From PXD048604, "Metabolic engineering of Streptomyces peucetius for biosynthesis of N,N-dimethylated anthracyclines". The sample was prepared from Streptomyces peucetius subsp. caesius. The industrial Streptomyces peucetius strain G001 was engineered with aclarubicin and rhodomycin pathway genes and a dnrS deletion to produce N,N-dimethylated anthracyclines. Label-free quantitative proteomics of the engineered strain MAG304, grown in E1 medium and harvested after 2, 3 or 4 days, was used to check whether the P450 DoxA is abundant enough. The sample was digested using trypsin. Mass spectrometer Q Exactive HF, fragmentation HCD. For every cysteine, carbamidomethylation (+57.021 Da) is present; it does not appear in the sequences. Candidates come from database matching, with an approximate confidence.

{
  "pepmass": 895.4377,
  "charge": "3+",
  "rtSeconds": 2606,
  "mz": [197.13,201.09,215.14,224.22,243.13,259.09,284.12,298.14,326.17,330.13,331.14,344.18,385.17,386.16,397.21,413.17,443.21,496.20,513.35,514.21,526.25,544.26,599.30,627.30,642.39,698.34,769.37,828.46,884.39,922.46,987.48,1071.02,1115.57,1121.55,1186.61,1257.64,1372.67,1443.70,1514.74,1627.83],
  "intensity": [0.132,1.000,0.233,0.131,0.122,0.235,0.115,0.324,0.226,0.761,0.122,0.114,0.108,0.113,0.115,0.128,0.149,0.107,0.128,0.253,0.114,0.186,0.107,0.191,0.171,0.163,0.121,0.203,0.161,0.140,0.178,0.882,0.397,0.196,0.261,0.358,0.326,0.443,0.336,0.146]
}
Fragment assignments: y4 at 513.35; y5 +E at 642.39; y7 +GE at 828.46; y10 +GTE at 1115.57; y11 +A at 1186.61; y12 +A at 1257.64; y13 +D at 1372.67; y14 +A at 1443.70; y15 +A at 1514.74; y16 +L at 1627.83; y18²⁺ +SE at 922.46; y21²⁺ +PAE at 1071.02; y22²⁺ +T at 1121.55; b2 +AE at 201.09; b3 +E at 330.13; b4 +L at 443.21; b5 +T at 544.26; b5-H2O at 526.25; int(LT-H2O) at 197.13; int(LT) at 215.14; int(EL) at 243.13; int(EE) at 259.09; int(PAE) at 298.14; int(ELT-H2O) at 326.17; int(ELT) at 344.18; int(PAES) at 385.17; int(PAESE) at 514.21; int(PAESEL) at 627.30
Shortlist: {"AEELTPAESELAADAAGTEGEERPIK": "confident, 99%"}
PTMs: none | Monoisotopic mass: 2683.2824 Da | Matched intensity: 84% | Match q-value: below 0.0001 | Order not fixed by the main ion series: A1-E2, P6-E8, S9-E10, G17-E19, G20-E21, R23-K26